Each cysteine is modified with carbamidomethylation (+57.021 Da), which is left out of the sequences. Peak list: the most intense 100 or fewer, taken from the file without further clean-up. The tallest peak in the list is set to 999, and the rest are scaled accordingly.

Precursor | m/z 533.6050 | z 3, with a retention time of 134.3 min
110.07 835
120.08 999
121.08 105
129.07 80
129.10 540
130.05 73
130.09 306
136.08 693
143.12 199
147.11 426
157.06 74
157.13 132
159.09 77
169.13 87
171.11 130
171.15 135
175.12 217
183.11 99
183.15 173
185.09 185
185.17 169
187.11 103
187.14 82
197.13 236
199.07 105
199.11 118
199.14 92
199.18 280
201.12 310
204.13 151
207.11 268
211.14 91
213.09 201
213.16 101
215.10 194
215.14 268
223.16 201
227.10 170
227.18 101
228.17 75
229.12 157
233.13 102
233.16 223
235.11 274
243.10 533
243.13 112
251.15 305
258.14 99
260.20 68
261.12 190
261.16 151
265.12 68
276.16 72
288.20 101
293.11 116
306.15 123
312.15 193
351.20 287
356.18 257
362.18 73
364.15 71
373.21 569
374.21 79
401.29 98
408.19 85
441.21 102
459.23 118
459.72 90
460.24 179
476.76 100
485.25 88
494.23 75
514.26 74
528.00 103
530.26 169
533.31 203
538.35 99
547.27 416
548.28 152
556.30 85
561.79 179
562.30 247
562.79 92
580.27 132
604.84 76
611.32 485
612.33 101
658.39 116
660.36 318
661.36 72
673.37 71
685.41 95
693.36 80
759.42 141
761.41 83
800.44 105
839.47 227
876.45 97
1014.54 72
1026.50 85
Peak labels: 120.08 is imm. F, 121.08 is imm. F+i, 129.10 is y1-18, 130.09 is y1-17, 136.08 is imm. Y, 147.11 is y1, 187.11 is y3^2, 215.14 is a2, 243.13 is b2, 258.14 is y2-18, 276.16 is y2, 306.15 is int(SFA), 312.15 is b3-18, 356.18 is y3-17, 364.15 is int(AYE), 373.21 is y3, 374.21 is y3+i, 459.23 is b4-18, 460.24 is y4, 530.26 is b5-18, 547.27 is y5, 660.36 is y6, 661.36 is y6+i, 759.42 is y7
Hits:
1) EISFAYEVLSSPEK, firm, 99%
Theoretical neutral mass: 1597.7876 Da; Mass error: +3.5 ppm; Share of listed intensity explained: 35%; Cleavages seen: 8 of 13; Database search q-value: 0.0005; Protein match: DNaJ domain (Prokaryotic heat shock protein) (dnj-19, O16303); Organism: Caenorhabditis elegans; Residues the ladder does not order: E1-I2, S3-E7

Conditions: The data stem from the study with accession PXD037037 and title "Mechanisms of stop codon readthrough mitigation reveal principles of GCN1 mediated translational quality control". Species listed for the study: Caenorhabditis elegans and Homo sapiens. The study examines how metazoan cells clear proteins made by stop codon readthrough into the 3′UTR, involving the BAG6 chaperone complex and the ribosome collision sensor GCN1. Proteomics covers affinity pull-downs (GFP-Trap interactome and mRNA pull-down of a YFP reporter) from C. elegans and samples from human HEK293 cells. The proteins underwent trypsin digestion. How were the spectra acquired? On Q Exactive HF, using HCD.